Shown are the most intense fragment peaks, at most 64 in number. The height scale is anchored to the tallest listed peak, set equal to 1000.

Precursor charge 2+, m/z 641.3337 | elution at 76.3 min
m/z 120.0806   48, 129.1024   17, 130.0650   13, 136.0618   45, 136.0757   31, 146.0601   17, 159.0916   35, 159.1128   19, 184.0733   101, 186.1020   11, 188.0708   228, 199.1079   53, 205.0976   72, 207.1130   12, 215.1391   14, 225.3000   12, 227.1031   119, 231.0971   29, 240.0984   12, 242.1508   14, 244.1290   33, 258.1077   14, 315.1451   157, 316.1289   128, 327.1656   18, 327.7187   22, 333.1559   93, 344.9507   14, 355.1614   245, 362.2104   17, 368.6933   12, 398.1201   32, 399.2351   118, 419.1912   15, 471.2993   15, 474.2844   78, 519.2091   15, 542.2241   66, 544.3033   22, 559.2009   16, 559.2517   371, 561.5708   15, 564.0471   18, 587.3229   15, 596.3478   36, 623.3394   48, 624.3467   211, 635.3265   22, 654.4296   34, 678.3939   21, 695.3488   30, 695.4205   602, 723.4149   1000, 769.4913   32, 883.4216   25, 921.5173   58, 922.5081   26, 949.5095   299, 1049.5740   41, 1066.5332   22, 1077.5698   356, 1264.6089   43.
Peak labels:
  159.0916 Imm-W
  199.1079 int EP-CO
  205.0976 y1
  227.1031 int EP
  240.0984 int EQ-H2O
  258.1077 int EQ
  315.1451 y2-H2O
  316.1289 y2-NH3
  333.1559 y2
  355.1614 int EPQ
  362.2104 b6^2
  399.2351 b3
  542.2241 y4-NH3
  559.2517 y4
  596.3478 a5
  624.3467 b5
  695.4205 a6
  723.4149 b6
  921.5173 a8
  949.5095 b8
  1049.5740 a9
  1077.5698 b9
Putative peptide: RLEPQVPEQW (0.99)
Modified residues: none | Elemental formula: C58H88N16O17 | Calculated monoisotopic mass: 1280.6513 Da | Mass error: +1.2 ppm | Share of listed intensity explained: 77% | Bond coverage: 5 of 9 | Protein's organism: Homo sapiens | Order not shown by the fragments: R1-E3, P4-Q5, P7-E8

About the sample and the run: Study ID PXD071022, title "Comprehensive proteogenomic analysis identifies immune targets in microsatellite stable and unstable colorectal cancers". The sample analysed here came from Homo sapiens. Sample details: material: primary tumor tissue (colon); clinical group: gastrointestinal stromal tumor; extract: HLA class I peptides (W6/32 immunoprecipitation). Protease digestion: not performed. The experiment used Orbitrap Ascend as its mass spectrometer.